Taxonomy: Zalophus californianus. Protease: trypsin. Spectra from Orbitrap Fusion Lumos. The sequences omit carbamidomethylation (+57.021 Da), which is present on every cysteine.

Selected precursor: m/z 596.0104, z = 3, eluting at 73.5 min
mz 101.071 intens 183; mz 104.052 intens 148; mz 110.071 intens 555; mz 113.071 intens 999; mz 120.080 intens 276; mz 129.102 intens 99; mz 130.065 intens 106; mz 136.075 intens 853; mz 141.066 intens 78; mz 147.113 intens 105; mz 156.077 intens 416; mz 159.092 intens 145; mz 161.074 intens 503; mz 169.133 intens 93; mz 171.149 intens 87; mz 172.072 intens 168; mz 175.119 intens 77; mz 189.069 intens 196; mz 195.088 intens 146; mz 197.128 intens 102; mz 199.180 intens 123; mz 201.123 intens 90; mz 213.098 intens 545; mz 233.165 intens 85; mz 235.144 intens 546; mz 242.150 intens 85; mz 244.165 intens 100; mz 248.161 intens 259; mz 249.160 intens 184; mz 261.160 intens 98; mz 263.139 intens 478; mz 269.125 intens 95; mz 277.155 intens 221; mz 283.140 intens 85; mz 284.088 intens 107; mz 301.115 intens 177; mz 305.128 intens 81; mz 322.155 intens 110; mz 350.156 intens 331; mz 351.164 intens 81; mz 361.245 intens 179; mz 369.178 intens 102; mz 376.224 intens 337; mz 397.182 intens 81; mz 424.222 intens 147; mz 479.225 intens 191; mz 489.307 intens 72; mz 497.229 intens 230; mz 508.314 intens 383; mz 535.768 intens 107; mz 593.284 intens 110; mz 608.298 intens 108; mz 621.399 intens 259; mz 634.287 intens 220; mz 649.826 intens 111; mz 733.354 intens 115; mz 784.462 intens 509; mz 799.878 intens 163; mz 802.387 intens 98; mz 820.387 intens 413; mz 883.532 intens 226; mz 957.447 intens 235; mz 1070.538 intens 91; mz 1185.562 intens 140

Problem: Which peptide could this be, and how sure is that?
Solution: VYLIQGTQVYIFLTK, 99%

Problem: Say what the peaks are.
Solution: 136.075 = Imm-Y, 235.144 = a2, 784.462 = y6, 263.139 = b2, 508.314 = y4, 376.224 = b3, 120.080 = Imm-F, 248.161 = y2, 621.399 = y5, 883.532 = y7, 101.071 = Imm-Q, 361.245 = y3, 424.222 = internal YIF, 147.113 = y1, 129.102 = y1-H2O, 489.307 = b4

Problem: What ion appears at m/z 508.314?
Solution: mz=508.314; ion=y4; description=the last 4 residues (FLTK), charge 1+

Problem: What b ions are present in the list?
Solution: b2, b3 and b4.